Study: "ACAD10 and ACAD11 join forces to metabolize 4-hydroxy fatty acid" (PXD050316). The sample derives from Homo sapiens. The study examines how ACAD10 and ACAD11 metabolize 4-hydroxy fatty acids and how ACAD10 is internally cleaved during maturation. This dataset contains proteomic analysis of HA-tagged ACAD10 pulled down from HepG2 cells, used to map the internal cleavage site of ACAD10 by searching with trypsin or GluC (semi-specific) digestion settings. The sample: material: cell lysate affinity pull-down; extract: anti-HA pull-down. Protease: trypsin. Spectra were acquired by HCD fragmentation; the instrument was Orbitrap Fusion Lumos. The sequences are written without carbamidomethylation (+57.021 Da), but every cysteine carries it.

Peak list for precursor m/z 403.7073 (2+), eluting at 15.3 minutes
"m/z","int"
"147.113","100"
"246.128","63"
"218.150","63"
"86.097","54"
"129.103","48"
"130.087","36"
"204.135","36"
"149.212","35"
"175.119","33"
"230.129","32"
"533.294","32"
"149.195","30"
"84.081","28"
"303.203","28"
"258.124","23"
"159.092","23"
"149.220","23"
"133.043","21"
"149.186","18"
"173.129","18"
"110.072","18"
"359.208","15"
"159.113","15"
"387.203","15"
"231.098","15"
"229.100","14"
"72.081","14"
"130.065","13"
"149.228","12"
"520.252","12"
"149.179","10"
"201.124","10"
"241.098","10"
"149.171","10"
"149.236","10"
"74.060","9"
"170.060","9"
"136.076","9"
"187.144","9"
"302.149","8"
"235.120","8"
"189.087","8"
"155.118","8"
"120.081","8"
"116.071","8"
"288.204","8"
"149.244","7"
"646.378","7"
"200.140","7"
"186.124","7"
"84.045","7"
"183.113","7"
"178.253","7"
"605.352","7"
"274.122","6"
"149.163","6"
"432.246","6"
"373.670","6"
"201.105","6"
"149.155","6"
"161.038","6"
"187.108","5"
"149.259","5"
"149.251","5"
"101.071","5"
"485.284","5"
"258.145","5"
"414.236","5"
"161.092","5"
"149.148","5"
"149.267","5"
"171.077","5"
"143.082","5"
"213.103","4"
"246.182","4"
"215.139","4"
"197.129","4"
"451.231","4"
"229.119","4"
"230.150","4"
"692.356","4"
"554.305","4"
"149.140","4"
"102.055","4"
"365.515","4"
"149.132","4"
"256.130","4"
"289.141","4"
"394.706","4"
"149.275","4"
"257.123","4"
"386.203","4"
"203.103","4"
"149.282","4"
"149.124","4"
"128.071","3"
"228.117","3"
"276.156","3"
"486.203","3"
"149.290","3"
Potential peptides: {"CLTEVGK": 0.99}
Chemical formula: C33H59N9O12S
Monoisotopic mass: 805.4004 Da
Mass error: -0.4 ppm
Matched intensity: 41%
Bond coverage: 6 of 6
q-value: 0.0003
Species: Homo sapiens
Ions assigned:
| m/z | ion |
|---|---|
| 72.081 | Imm-V |
| 74.060 | Imm-T |
| 84.045 | Imm-E-H2O |
| 84.081 | Imm-K-NH3 |
| 86.097 | Imm-L/I |
| 102.055 | Imm-E |
| 129.103 | y1-H2O |
| 130.087 | y1-NH3 |
| 133.043 | a1 |
| 147.113 | y1 |
| 186.124 | y2-H2O |
| 187.108 | y2-NH3 |
| 204.135 | y2 |
| 246.128 | a2 |
| 258.145 | y5-H2O^2+ |
| 274.122 | b2 |
| 303.203 | y3 |
| 394.706 | precursor-H2O^2+ |
| 414.236 | y4-H2O |
| 432.246 | y4 |
| 486.203 | b4-H2O |
| 533.294 | y5 |
| 646.378 | y6 |